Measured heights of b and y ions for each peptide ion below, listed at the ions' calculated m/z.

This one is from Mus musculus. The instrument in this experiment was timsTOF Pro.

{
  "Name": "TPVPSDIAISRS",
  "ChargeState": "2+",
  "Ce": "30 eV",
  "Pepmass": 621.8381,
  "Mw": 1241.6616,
  "mz": [298.176,395.229,462.267,533.304,597.288,646.388,761.415,781.409,848.447,894.493,945.500,1044.568],
  "intensity": [88,50,33,47,55,35,75,43,21,41,100,9],
  "assignment": ["b3","b4","y4","y5","b6","y6","y7","b8","y8","b9","y9","y10"]
}

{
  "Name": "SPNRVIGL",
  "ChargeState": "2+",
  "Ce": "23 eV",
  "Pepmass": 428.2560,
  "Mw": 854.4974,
  "mz": [302.207,455.236,554.305,557.377,667.389,671.420,724.410,768.473],
  "intensity": [21,23,48,26,100,36,27,39],
  "assignment": ["y3","b4","b5","y5","b6","y6","b7","y7"]
}

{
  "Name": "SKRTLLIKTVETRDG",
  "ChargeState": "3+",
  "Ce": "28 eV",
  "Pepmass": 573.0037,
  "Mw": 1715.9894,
  "mz": [406.771,448.215,453.238,470.819,473.283,521.343,570.877,577.258,586.367,635.398,676.326,699.451,751.438,777.374,812.535,905.469,940.630],
  "intensity": [42,48,73,77,16,57,58,91,59,16,48,100,25,85,64,27,48],
  "assignment": ["b7 2+","y4","y8 2+","b8 2+","b4","b9 2+","b10 2+","y5","b5","b11 2+","y6","b6","y13 2+","y7","b7","y8","b8"]
}

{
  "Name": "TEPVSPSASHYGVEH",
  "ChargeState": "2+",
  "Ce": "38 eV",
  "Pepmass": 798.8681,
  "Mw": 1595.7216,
  "mz": [427.219,441.209,514.251,604.273,828.363,1083.485],
  "intensity": [25,100,74,42,84,31],
  "assignment": ["b4","y4","b5","y5","y7","y10"]
}

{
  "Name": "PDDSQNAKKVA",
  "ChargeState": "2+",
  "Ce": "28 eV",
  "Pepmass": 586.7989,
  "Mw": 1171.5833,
  "mz": [445.313,630.393,657.247,728.285,856.380,960.511,1075.538],
  "intensity": [14,86,84,73,98,100,98],
  "assignment": ["y4","y6","b6","b7","b8","y9","y10"]
}

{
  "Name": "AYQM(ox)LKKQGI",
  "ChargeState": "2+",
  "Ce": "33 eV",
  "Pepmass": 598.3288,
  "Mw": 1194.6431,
  "mz": [363.166,445.277,510.202,573.372,623.286,686.456,833.491,879.476,961.550],
  "intensity": [54,100,29,41,23,99,53,55,92],
  "assignment": ["b3","y4","b4","y5","b5","y6","y7","b7","y8"]
}

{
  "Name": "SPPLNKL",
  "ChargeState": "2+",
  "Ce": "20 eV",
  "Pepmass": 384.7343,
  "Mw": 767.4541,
  "mz": [374.240,487.324,584.377,637.367,681.429],
  "intensity": [44,16,100,13,22],
  "assignment": ["y3","y4","y5","b6","y6"]
}